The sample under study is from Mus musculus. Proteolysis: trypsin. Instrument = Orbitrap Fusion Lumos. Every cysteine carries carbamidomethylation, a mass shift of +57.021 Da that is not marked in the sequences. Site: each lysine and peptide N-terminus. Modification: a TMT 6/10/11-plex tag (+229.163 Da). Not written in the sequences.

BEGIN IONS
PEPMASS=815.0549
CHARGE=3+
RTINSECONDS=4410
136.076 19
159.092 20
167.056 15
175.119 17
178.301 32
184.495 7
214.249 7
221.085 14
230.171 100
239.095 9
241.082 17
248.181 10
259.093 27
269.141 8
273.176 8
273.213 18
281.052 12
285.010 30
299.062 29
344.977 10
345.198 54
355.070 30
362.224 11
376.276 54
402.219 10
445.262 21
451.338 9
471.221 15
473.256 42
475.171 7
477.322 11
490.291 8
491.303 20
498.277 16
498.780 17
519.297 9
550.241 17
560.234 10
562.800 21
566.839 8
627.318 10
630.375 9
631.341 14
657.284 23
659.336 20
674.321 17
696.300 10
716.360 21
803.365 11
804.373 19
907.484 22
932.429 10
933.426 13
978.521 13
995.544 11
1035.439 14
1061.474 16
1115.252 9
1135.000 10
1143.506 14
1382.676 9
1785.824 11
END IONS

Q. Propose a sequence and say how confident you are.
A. DQWGSEEEEEAGGYRDK, 0.99

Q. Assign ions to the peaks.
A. [(376.276, "y(1) +K"), (491.303, "y(2) +D"), (995.544, "y(7)"), (498.277, "y(7)++"), (562.800, "y(8)++ +E"), (627.318, "y(9)++ +E"), (1382.676, "y(10) +E"), (345.198, "b(1) +D"), (473.256, "b(2) +Q"), (659.336, "b(3) +W"), (716.360, "b(4) +G"), (932.429, "b(6) +SE"), (1061.474, "b(7) +E"), (630.375, "y(3)-NH3"), (907.484, "y(6)-NH3"), (978.521, "y(7)-NH3"), (445.262, "a(2)"), (631.341, "a(3)"), (136.076, "imm Y"), (159.092, "imm W"), (230.171, "whole tag"), (498.780, "y(7)++ isotope")]

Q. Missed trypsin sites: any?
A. The count is 1, after R15.

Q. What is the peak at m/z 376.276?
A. What appears at m/z 376.276 is y(1), namely the last residue (K), charge 1+.

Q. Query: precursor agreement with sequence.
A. Referenced to the computed m/z of 815.0520, the error is +3.6 ppm.

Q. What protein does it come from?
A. Cdc42 effector protein 4 (Cdc42ep4, Q9JM96), residues 219 to 235.